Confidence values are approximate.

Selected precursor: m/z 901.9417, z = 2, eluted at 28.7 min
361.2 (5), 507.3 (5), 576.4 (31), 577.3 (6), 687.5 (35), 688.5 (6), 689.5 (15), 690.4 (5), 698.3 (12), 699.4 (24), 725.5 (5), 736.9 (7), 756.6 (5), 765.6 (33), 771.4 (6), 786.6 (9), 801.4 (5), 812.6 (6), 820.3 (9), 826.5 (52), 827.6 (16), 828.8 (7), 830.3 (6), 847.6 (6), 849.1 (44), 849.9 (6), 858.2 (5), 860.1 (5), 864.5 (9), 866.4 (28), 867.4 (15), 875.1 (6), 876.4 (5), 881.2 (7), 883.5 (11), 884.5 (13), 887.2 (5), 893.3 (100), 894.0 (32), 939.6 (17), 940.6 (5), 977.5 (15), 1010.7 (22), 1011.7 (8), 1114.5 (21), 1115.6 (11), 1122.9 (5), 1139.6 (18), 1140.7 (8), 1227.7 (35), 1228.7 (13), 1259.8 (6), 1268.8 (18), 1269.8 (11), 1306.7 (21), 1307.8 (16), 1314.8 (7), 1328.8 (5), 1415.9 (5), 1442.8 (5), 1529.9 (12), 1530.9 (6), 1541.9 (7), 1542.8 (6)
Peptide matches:
#1 C[+57.0215]LGGFEEAIHISQVDK, probability 99%
PTMs: carbamidomethylation on C1
Calculated monoisotopic mass: 1801.8669 Da
Order not shown by the fragments: C1-L2, D15-K16
Fragment ions:
361.2 → y3
507.3 → a5
576.4 → y5
577.3 → y5 isotope
689.5 → y6
690.4 → y6 isotope
699.4 → y12-H2O²⁺
736.9 → y13²⁺
765.6 → y14²⁺
771.4 → b14²⁺
826.5 → y7
827.6 → y7 isotope
864.5 → b8
893.3 → prec-H2O²⁺
939.6 → y8
940.6 → y8 isotope
977.5 → b9
1010.7 → y9
1011.7 → y9 isotope
1114.5 → b10
1115.6 → b10 isotope
1139.6 → y10
1140.7 → y10 isotope
1227.7 → b11
1228.7 → b11 isotope
1268.8 → y11
1269.8 → y11 isotope
1314.8 → b12
1415.9 → y12
1442.8 → b13
1529.9 → y14
1530.9 → y14 isotope
1541.9 → b14
1542.8 → b14 isotope

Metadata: Origin (species): Eubacterium limosum. Anaerobic cultures harvested at OD600 0.45; cryogrinding, RIPA and urea/thiourea lysis, TCA precipitation, trypsin digestion; 2D LC (high-pH C18, 8 fractions, then low-pH C18) on Orbitrap Fusion with CID/ETD ion-trap MS2. Proteins were cut into peptides with trypsin. MS/MS acquired on Orbitrap Fusion. MS2 resolution: low (0.5 m/z tolerance).